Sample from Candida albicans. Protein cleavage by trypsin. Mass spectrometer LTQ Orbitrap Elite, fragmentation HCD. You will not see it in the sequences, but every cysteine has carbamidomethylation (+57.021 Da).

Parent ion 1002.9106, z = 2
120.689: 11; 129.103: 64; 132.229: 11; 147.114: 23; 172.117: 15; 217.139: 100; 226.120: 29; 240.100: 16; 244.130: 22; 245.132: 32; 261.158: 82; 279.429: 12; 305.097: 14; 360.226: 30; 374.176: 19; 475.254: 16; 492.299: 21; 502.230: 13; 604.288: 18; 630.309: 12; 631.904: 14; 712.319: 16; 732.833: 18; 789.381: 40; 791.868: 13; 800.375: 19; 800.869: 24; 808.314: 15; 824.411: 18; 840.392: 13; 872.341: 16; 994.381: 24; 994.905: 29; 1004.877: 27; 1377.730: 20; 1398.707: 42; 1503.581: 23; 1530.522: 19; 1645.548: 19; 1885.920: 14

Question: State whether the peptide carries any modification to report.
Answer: No, none.

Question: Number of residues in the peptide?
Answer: 17 residues long.

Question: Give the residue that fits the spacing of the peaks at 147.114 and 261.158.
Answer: They sit 114.044 apart, and that matches asparagine (N) (residue mass 114.043).

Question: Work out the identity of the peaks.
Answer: 147.114 is y1 +K, 261.158 is y2 +N, 360.226 is y3 +V, 475.254 is y4 +D, 604.288 is y5 +E, 1503.581 is y13, 245.132 is b2 +MI, 374.176 is b3 +E, 502.230 is b4 +Q, 129.103 is y1-H2O, 244.130 is y2-NH3, 872.341 is y15-NH3^2, 217.139 is a2, 994.381 is prec-NH3^2

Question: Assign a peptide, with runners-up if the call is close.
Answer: MIEQSSDHDDNEEDVNK
Estimated confidence: confident

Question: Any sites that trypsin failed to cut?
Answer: No missed sites.

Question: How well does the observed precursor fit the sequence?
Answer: The mass error is +2.6 ppm, as the calculated m/z is 1002.9080.

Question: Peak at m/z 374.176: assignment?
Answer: At m/z 374.176 the ion is b3, which denotes the first 3 residues (MIE), charge 1+.